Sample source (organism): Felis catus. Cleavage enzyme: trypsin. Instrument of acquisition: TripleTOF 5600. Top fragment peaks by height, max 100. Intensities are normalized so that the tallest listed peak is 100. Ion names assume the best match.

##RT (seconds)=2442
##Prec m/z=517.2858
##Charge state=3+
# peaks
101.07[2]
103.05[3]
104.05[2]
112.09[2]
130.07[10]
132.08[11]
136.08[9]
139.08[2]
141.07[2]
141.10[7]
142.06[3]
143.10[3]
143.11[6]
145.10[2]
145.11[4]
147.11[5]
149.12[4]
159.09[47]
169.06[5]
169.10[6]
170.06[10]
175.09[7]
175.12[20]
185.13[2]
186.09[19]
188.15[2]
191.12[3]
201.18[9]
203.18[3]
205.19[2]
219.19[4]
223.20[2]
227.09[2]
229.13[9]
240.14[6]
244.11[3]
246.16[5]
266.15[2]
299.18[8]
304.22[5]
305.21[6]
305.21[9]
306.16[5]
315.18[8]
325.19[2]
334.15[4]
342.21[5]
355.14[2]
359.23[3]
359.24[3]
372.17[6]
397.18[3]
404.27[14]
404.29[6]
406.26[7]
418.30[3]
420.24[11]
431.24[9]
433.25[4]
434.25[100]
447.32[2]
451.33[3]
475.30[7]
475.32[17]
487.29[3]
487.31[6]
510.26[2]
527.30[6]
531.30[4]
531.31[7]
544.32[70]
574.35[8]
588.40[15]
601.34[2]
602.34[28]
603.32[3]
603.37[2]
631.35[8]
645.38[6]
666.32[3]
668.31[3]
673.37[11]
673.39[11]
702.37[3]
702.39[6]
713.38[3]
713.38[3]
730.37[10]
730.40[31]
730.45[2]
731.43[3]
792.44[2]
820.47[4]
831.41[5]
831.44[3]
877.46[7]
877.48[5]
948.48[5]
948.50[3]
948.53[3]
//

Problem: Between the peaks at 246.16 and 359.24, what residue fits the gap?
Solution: The spacing of 113.08 matches leucine or isoleucine (L/I), whose residue mass is 113.08.

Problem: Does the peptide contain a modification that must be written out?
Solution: Yes, it bears an iTRAQ 8-plex tag on the N-terminus.

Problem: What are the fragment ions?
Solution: y1 at 175.12; y2 at 246.16; y3 at 359.24; y4 at 487.31; y5 at 544.32; y6 at 730.40; y7 at 877.46; y8 at 948.50; b1 at 434.25; b2 at 531.31; b3 at 602.34; b4 at 673.37; b5 at 820.47; y2-NH3 at 229.13; y3-NH3 at 342.21; y5-NH3 at 527.30; y6-NH3 at 713.38; a1 at 406.26; a3 at 574.35; a4 at 645.38; int PA at 169.10; int LA at 185.13; int GQ at 186.09; int PAA at 240.14; int FW-CO at 306.16; int FW at 334.15; int WGQ at 372.17; Imm-Q at 101.07; Imm-W at 159.09; whole tag at 305.21

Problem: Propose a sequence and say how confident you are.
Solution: [iTRAQ8plex]-EPAAFWGQLAR
Match confidence: 99%
Could also be: nothing close

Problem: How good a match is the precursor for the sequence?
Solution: By calculation the m/z is 517.2858, which means an error of 0.0 ppm.